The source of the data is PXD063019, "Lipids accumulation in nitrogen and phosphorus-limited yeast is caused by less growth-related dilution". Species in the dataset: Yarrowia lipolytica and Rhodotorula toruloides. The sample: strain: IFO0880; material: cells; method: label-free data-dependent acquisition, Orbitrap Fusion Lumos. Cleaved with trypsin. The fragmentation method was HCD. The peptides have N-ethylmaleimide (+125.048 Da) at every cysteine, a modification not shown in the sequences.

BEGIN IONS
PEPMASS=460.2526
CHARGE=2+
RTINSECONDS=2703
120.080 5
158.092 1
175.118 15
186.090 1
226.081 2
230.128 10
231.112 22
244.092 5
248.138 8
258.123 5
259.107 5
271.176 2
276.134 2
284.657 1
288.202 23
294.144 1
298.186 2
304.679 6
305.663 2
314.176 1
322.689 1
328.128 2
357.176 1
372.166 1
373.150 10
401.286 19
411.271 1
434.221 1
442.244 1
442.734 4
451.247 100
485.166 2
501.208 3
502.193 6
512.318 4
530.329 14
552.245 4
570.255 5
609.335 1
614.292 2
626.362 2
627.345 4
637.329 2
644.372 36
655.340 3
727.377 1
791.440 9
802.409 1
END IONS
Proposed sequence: QFNEILR (secure)
Formula: C41H66N12O12
Error: -1.8 ppm
Matched intensity: 79%
Neutral mass: 918.491 Da
Order not shown by the fragments: none
Fragment matches: {"175.118": "y1+", "288.202": "y2+", "401.286": "y3+", "530.329": "y4+", "644.372": "y5+", "322.689": "y5++", "791.440": "y6+", "276.134": "b2+", "158.092": "y1-NH3+", "271.176": "y2-NH3+", "512.318": "y4-H2O+", "626.362": "y5-H2O+", "627.345": "y5-NH3+", "314.176": "y5-NH3++", "258.123": "b2-H2O+", "259.107": "b2-NH3+", "372.166": "b3-H2O+", "373.150": "b3-NH3+", "501.208": "b4-H2O+", "502.193": "b4-NH3+", "614.292": "b5-H2O+", "727.377": "b6-H2O+", "248.138": "a2+", "451.247": "precursor-H2O++", "226.081": "internal-NE-H2O", "244.092": "internal-NE", "357.176": "internal-NEI", "120.080": "immonium F"}